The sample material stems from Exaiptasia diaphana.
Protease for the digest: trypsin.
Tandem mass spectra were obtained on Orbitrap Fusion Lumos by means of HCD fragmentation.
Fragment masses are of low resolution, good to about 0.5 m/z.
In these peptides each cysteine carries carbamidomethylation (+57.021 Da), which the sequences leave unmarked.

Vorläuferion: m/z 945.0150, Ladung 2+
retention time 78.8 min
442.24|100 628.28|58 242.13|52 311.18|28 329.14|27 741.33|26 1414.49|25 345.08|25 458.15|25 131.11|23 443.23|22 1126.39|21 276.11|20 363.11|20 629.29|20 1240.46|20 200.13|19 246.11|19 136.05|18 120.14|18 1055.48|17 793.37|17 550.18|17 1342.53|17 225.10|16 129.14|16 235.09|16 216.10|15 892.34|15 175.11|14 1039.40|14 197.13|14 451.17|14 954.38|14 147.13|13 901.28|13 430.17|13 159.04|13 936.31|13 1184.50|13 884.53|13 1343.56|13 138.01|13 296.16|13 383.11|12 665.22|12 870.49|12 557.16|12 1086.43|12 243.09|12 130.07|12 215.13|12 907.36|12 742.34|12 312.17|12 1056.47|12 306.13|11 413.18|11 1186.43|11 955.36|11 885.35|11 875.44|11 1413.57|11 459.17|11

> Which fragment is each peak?
147.13: y1 | 159.04: imm. W | 225.10: b2-NH3 | 242.13: b2 | 246.11: y2 | 329.14: b3 | 345.08: y3 | 442.24: y4 | 443.23: y4 isotope | 458.15: b4-H2O | 628.28: y5 | 629.29: y5 isotope | 741.33: y6 | 742.34: y6 isotope | 907.36: a9 | 954.38: y8 | 1055.48: y9 | 1056.47: y9 isotope | 1184.50: y10 | 1342.53: y12 | 1343.56: y12 isotope | 1413.57: y13

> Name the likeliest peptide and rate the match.
LQSFAGTETNVIWPVVK [0.99]

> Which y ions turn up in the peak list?
y1, y2, y3, y4, y5, y6, y8, y9, y10, y12 and y13.

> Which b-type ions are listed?
b2 and b3.

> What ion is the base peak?
Ion y4 is the peak at m/z 442.24: the last 4 residues (PVVK), charge 1+.

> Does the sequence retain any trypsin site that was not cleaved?
No, none.